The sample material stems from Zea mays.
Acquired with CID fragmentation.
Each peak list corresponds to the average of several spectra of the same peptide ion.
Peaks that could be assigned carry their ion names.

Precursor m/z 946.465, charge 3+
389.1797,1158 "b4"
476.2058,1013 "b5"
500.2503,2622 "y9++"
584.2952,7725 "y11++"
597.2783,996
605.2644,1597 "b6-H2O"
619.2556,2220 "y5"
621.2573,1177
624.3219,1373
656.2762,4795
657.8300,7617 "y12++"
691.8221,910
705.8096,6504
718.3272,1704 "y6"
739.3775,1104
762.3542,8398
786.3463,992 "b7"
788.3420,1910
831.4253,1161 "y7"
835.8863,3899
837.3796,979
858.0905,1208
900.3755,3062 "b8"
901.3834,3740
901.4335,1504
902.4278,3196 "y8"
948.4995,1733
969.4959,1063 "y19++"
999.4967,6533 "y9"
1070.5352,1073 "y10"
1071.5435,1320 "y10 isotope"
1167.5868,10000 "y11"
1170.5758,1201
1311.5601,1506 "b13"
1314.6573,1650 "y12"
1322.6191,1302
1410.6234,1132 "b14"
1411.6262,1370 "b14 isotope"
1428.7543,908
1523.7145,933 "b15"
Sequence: MSVASFYNPGADAVIFPAPALVGEEER 0.99
Mods: none
Elemental formula: C128H193N31O40S
Bonds covered: 14 of 26